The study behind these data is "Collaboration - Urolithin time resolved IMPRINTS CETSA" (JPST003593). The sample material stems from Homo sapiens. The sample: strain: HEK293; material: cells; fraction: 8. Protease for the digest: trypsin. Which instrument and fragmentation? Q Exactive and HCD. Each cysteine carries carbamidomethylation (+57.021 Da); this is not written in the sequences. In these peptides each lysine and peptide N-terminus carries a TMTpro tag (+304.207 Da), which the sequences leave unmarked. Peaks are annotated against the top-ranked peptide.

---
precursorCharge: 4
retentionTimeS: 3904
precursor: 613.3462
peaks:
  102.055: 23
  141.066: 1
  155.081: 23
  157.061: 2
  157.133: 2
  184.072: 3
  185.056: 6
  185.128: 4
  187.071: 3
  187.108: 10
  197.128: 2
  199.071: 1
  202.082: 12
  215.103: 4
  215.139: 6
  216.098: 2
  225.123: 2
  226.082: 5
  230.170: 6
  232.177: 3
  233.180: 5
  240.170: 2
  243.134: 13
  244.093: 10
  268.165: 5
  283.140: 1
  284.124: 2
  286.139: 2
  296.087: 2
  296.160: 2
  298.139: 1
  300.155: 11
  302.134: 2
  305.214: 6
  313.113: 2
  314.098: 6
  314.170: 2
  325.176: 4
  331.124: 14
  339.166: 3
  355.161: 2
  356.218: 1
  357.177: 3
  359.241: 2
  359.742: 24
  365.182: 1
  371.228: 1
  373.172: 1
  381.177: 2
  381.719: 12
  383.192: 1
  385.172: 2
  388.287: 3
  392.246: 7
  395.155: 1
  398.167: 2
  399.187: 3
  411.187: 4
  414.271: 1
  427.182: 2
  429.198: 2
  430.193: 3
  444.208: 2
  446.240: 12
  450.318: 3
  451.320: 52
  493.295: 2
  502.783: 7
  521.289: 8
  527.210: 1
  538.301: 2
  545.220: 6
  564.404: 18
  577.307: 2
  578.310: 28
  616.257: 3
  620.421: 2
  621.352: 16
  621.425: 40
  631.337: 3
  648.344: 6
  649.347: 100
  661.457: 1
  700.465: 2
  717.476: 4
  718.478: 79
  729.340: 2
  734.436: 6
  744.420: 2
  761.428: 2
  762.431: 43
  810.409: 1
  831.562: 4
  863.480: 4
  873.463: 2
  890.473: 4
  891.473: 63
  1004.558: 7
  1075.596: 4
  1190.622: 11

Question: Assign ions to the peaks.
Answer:
| m/z | ion |
|---|---|
| 451.320 | y1 |
| 564.404 | y2 |
| 621.425 | y3 |
| 718.478 | y4 |
| 359.742 | y4++ |
| 831.562 | y5 |
| 392.246 | b1 |
| 521.289 | b2 |
| 578.310 | b3 |
| 649.347 | b4 |
| 762.431 | b5 |
| 891.473 | b6 |
| 1004.558 | b7 |
| 1075.596 | b8 |
| 1190.622 | b9 |
| 700.465 | y4-H2O |
| 631.337 | b4-H2O |
| 744.420 | b5-H2O |
| 873.463 | b6-H2O |
| 493.295 | a2 |
| 621.352 | a4 |
| 734.436 | a5 |
| 863.480 | a6 |
| 155.081 | internal-PG |
| 157.133 | internal-AL-CO |
| 184.072 | internal-SN-H2O |
| 185.128 | internal-AL |
| 187.071 | internal-EG |
| 187.108 | internal-VS |
| 202.082 | internal-SN |
| 215.103 | internal-DV |
| 215.139 | internal-LE-CO |
| 216.098 | internal-NE-CO |
| 225.123 | internal-LE-H2O |
| 226.082 | internal-NE-H2O |
| 243.134 | internal-LE |
| 244.093 | internal-NE |
| 268.165 | internal-LPG |
| 284.124 | internal-DVS-H2O |
| 286.139 | internal-ADV |
| 296.160 | internal-ALE-H2O |
| 300.155 | internal-LAD |
| 302.134 | internal-DVS |
| 313.113 | internal-SNE-H2O |
| 314.170 | internal-ALE |
| 331.124 | internal-SNE |
| 339.166 | internal-NEL-H2O |
| 356.218 | internal-LEL |
| 357.177 | internal-NEL |
| 373.172 | internal-ADVS |
| 429.198 | internal-ELAD |
| 430.193 | internal-VSNE |
| 444.208 | internal-SNEL |
| 102.055 | imm. E |
| 305.214 | whole tag |

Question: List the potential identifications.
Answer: SEGALELADVSNELPGLK
Conf.: almost certain

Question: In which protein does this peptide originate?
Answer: RNA cytosine C(5)-methyltransferase NSUN2 (NSUN2, Q08J23), residues 339 to 356.

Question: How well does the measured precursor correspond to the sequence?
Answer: Compared with the calculated m/z (613.3463), the error amounts to -0.2 ppm.

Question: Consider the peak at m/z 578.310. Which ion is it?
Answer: The identity of the m/z 578.310 peak is b3: the first 3 residues (SEG), charge 1+.

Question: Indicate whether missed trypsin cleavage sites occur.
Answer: No missed sites.